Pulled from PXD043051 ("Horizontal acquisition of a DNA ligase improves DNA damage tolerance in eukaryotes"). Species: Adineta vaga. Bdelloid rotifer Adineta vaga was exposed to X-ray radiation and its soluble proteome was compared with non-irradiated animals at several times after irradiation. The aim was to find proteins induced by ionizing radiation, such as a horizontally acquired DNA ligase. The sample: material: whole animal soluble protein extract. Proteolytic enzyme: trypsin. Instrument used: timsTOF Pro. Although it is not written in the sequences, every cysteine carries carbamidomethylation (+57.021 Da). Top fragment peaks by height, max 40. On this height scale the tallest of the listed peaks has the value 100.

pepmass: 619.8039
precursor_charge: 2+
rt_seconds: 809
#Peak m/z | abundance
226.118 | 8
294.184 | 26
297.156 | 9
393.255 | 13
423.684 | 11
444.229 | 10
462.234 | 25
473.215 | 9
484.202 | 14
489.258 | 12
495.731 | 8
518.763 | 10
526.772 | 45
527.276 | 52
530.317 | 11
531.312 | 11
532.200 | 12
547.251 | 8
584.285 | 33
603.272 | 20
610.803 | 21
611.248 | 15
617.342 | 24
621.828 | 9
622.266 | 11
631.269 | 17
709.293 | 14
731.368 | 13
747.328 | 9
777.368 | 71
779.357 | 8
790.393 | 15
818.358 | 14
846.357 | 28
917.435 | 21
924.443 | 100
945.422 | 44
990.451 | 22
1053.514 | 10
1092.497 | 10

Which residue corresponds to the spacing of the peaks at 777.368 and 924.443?
Peak-to-peak difference 147.075; matches phenylalanine (F), residue mass 147.068.

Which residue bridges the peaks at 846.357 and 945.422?
Gap of 99.065 observed, consistent with residue mass 99.068 for valine (V).

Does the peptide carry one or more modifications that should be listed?
No reportable modification.

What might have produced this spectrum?
ADKFCSHVFK
Conf.: firm

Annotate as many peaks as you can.
294.18 is y2 | 297.16 is b3-H2O | 393.26 is y3 | 423.68 is b7^2 | 444.23 is b4-H2O | 462.23 is b4 | 473.22 is b8^2 | 526.77 is y8^2 | 527.28 is y8^2 isotope | 530.32 is y4 | 532.20 is int(FCSH) | 584.29 is y9^2 | 610.80 is precursor-H2O^2 | 617.34 is y5 | 622.27 is b5 | 709.29 is b6 | 777.37 is y6 | 818.36 is a7 | 846.36 is b7 | 917.44 is a8 | 924.44 is y7 | 945.42 is b8 | 1092.50 is b9